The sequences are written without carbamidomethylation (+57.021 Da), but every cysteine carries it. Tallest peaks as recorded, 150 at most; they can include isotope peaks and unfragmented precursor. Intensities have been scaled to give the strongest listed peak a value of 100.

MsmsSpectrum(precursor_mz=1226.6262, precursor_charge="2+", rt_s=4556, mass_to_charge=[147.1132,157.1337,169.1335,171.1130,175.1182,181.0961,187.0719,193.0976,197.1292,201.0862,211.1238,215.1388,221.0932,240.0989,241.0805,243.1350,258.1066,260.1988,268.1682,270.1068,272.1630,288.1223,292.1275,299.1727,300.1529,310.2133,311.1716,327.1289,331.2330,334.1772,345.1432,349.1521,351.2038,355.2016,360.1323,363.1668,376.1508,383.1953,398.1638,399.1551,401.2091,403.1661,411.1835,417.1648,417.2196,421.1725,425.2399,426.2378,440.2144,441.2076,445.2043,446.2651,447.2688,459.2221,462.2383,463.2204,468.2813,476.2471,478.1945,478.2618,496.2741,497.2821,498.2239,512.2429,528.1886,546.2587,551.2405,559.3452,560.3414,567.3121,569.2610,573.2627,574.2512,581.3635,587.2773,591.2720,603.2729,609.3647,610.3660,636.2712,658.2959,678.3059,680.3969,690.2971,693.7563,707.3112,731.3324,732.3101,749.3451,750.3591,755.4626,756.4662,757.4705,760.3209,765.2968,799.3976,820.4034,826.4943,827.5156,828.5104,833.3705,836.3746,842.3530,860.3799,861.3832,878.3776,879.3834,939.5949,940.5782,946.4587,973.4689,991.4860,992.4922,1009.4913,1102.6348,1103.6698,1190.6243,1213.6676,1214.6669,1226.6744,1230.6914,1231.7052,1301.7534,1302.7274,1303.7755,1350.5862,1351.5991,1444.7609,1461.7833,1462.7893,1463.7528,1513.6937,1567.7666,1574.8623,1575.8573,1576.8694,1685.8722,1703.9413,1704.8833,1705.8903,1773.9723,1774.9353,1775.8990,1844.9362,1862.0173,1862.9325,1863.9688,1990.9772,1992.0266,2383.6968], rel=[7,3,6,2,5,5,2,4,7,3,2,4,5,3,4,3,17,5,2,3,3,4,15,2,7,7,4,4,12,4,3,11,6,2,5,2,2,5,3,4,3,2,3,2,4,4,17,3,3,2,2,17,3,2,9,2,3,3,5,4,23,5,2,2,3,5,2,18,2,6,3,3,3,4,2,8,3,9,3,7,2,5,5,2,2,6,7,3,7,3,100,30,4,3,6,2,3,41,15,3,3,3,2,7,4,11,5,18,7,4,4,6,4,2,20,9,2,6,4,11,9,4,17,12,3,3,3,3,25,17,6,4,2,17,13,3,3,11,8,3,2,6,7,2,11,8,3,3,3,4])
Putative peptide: LGYQESAELCAQYLAPVLDAIK, 0.75 / LGYQESAELCAQYLAPVLDALK, 0.25
These differ only by I and L, which have the same mass.
Neutral mass: 2451.238 Da
Peaks accounted for, assuming the first: 147.1132 y1 | 260.1988 y2 | 331.2330 y3 | 446.2651 y4 | 559.3452 y5 | 755.4626 y7 | 826.4943 y8 | 939.5949 y9 | 1102.6348 y10 | 1230.6914 y11 | 1301.7534 y12 | 1461.7833 y13 | 1574.8623 y14 | 1774.9353 y16 | 1990.9772 y18 | 171.1130 b2 | 334.1772 b3 | 462.2383 b4 | 591.2720 b5 | 678.3059 b6 | 749.3451 b7 | 878.3776 b8 | 991.4860 b9 | 1350.5862 b12 | 1213.6676 y11-NH3 | 1444.7609 y13-NH3 | 1685.8722 y15-H2O | 1844.9362 y17-NH3 | 445.2043 b4-NH3 | 573.2627 b5-H2O | 574.2512 b5-NH3 | 731.3324 b7-H2O | 732.3101 b7-NH3 | 860.3799 b8-H2O | 973.4689 b9-H2O | 169.1335 int PV-CO | 187.0719 int DA | 193.0976 int GY-CO | 197.1292 int PV | 201.0862 int AE | 215.1388 int EL-CO | 221.0932 int GY | 240.0989 int QE-H2O | 243.1350 int EL | 258.1066 int QE | 292.1275 int YQ | 300.1529 int LDA | 310.2133 int PVL | 349.1521 int GYQ | 360.1323 int CAQ | 363.1668 int AQY | 403.1661 int ELC | 421.1725 int YQE | 425.2399 int PVLD | 476.2471 int AQYL | 478.1945 int GYQE | 496.2741 int PVLDA | 447.2688 y4 13C | 497.2821 int PVLDA 13C | 756.4662 y7 13C | 757.4705 y7 13C2 | 861.3832 b8-H2O 13C | 879.3834 b8 13C | 992.4922 b9 13C | 1214.6669 y11-NH3 13C | 1231.7052 y11 13C | 1351.5991 b12 13C | 1462.7893 y13 13C | 1575.8573 y14 13C | 1576.8694 y14 13C2

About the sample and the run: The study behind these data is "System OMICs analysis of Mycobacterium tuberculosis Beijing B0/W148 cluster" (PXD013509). Organism: Mycobacterium tuberculosis. Conditions of this sample: material: cells; medium: Middlebrook 7H9 with OADC; extract: whole-cell lysate, in-gel trypsin digest. Enzymatic digestion was performed using trypsin. Instrument for these spectra: Q Exactive.